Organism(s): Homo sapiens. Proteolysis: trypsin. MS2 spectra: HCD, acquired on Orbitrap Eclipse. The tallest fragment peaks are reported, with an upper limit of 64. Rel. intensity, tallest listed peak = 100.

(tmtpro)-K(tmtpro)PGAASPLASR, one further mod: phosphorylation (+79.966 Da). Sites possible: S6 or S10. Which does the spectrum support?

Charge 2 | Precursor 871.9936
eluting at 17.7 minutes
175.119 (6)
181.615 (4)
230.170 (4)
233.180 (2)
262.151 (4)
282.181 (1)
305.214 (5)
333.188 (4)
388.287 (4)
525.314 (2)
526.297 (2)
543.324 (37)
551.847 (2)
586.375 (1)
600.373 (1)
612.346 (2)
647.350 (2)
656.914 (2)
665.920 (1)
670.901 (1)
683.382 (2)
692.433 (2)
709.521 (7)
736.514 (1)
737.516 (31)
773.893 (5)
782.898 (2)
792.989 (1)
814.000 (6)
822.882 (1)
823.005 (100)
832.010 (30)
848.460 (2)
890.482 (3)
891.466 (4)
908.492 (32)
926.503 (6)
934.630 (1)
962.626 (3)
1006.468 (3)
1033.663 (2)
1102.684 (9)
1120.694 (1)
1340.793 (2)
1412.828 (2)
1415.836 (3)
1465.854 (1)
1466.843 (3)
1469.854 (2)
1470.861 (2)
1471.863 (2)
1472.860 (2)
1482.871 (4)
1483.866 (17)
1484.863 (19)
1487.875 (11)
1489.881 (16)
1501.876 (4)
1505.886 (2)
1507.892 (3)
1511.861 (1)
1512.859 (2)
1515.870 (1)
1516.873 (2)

The modification lies on S6, hence (tmtpro)-K(tmtpro)PGAAS(ph)PLASR. Compatible with y2 at 262.151, y3 at 333.188 and y5 at 543.324: S6. Not compatible: S10.

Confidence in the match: 0.99
Peak labels:
* 175.119 = y1
* 262.151 = y2
* 282.181 = int PLA
* 305.214 = cleaved tag
* 333.188 = y3
* 525.314 = y5-H2O
* 526.297 = y5-NH3
* 543.324 = y5
* 551.847 = b6-H3PO4(2+)
* 600.373 = b7-H3PO4(2+)
* 612.346 = y6-H3PO4
* 656.914 = b8-H3PO4(2+)
* 683.382 = y7-H3PO4
* 692.433 = b9-H3PO4(2+)
* 709.521 = a1
* 737.516 = b1
* 823.005 = p-H3PO4(2+)
* 908.492 = y10-H3PO4
* 934.630 = a4
* 962.626 = b4
* 1006.468 = y10
* 1033.663 = b5
* 1102.684 = b6-H3PO4